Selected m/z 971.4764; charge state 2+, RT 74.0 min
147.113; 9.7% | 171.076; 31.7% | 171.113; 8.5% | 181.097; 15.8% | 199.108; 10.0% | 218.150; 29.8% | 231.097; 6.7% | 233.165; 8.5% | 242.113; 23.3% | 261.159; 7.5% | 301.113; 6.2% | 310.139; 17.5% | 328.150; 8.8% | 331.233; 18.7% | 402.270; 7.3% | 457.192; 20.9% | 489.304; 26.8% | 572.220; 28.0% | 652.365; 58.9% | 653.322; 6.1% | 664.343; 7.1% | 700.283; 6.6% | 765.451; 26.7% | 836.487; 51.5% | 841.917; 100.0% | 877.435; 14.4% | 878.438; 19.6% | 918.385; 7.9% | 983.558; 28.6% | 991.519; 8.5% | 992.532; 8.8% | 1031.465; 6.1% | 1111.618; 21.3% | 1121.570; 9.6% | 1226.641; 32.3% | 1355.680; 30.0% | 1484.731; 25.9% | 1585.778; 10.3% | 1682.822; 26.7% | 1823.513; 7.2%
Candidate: TSAPTEEDQFAIYSAIAK, probability 0.99
Calculated mass: 1940.9367 Da | Share of listed intensity explained: 86% | From protein: phosphoenolpyruvate--protein phosphotransferase (THSYN_16765, A0A2K8UBK4)
Fragment assignments: y1 (147.113), b2-H2O (171.076), internal PT-CO (171.113), internal PT-H2O (181.097), internal PT (199.108), y2 (218.150), internal TE (231.097), b3-H2O (242.113), internal PTE-H2O (310.139), internal PTE (328.150), y3 (331.233), y4 (402.270), internal PTEE (457.192), y5 (489.304), internal PTEED (572.220), y6 (652.365), y7 (765.451), y8 (836.487), y15^2 (841.917), y16^2 (877.435), y9 (983.558), y10 (1111.618), y11 (1226.641), y12 (1355.680), y13 (1484.731), y14 (1585.778), y15 (1682.822)

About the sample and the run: The sample was obtained from Candidatus Thiodictyon syntrophicum str. Cad16. Recorded for this sample: strain: Cad16T; genome: GCA_002813775.1; material: cells from in situ dialysis bag culture; medium: autotrophic Pfennig's medium II; setting: Lake Cadagno chemocline, in situ. Peptides were generated by digestion with trypsin. Fragmentation: HCD; instrument: Q Exactive.